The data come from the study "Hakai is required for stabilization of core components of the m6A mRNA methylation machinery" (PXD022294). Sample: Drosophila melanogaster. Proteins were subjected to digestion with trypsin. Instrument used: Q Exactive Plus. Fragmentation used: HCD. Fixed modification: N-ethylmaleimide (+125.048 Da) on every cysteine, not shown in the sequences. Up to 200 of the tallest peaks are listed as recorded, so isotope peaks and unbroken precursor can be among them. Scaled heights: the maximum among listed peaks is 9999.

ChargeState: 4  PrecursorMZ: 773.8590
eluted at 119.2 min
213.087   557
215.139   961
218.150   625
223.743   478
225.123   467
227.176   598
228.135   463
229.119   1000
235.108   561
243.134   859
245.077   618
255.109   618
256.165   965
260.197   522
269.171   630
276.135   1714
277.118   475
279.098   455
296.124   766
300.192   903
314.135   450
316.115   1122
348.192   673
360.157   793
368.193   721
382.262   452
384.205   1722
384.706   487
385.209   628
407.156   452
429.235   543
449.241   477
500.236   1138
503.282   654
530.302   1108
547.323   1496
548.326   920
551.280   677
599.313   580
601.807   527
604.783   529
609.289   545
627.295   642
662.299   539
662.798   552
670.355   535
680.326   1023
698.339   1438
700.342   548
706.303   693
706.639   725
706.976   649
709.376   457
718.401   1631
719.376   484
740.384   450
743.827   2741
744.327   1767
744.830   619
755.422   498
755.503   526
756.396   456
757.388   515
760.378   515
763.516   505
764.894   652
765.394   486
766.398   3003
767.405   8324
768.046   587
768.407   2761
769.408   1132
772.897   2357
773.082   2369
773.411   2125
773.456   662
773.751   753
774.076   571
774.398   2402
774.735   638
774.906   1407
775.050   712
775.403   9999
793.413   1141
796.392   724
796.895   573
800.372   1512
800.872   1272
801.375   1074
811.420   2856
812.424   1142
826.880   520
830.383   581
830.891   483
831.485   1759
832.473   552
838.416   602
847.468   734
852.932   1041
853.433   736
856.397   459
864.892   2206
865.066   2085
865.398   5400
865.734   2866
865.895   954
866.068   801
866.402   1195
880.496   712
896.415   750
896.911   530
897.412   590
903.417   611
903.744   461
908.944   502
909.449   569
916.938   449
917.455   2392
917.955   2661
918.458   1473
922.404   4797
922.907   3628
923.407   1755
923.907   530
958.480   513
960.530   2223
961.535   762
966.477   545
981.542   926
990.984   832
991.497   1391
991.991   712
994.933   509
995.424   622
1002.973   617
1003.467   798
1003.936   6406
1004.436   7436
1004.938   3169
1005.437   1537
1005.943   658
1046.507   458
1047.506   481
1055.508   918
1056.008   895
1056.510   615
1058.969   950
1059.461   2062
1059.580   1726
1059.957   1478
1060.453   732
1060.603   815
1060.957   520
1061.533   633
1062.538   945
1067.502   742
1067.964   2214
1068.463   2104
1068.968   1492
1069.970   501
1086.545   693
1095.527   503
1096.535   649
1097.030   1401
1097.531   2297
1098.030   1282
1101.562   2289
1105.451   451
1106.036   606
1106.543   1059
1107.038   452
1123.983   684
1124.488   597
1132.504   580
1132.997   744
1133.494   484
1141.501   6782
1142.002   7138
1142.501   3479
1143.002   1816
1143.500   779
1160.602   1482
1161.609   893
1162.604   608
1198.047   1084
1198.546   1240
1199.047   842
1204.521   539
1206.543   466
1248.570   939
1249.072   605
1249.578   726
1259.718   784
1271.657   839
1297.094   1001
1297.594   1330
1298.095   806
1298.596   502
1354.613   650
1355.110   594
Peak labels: 218.150 = y2+ | 256.165 = b3+ | 296.124 = internal DPT-H2O | 314.135 = internal DPT | 316.115 = internal AED | 407.156 = internal QYD | 500.236 = b5+ | 604.783 = y10++ | 662.299 = y11++ | 662.798 = y11++ isotope | 680.326 = b7-H2O+ | 698.339 = b7+ | 743.827 = y12++ | 744.327 = y12++ isotope | 744.830 = y12++ 2nd isotope | 793.413 = b8-H2O+ | 800.372 = y13++ | 800.872 = y13++ isotope | 801.375 = y13++ 2nd isotope | 811.420 = b8+ | 812.424 = b8+ isotope | 847.468 = y7+ | 864.892 = y14++ | 865.066 = y21+++ | 865.398 = y21+++ isotope | 865.734 = y21+++ 2nd isotope | 866.068 = y21+++ 3rd isotope | 903.417 = y22+++ | 903.744 = y22+++ isotope | 922.404 = y15++ | 922.907 = y15++ isotope | 923.407 = y15++ 2nd isotope | 923.907 = y15++ 3rd isotope | 958.480 = b9+ | 994.933 = y16-H2O++ | 1003.936 = y16++ | 1004.436 = y16++ isotope | 1004.938 = y16++ 2nd isotope | 1005.437 = y16++ 3rd isotope | 1058.969 = y17-H2O++ | 1059.461 = y17-NH3++ | 1059.957 = y17-NH3++ isotope | 1060.453 = y17-NH3++ 2nd isotope | 1060.957 = y17-NH3++ 3rd isotope | 1067.964 = y17++ | 1068.463 = y17++ isotope | 1068.968 = y17++ 2nd isotope | 1086.545 = b10+ | 1132.504 = y18-H2O++ | 1132.997 = y18-H2O++ isotope | 1133.494 = y18-H2O++ 2nd isotope | 1141.501 = y18++ | 1142.002 = y18++ isotope | 1142.501 = y18++ 2nd isotope | 1143.002 = y18++ 3rd isotope | 1198.047 = y19++ | 1198.546 = y19++ isotope | 1199.047 = y19++ 2nd isotope | 1248.570 = y20++ | 1249.072 = y20++ isotope | 1249.578 = y20++ 2nd isotope | 1297.094 = y21++ | 1297.594 = y21++ isotope | 1298.095 = y21++ 2nd isotope | 1298.596 = y21++ 3rd isotope | 1354.613 = y22++ | 1355.110 = y22++ isotope
Match: ALAEDPTIFQYDELYDDMDSKREEAK 0.99
Mods: none | Calculated mass: 3091.3968 Da | Intensity explained: 46% | Stretches of unproven order: A1-A3, D17-D19, S20-E24, A25-K26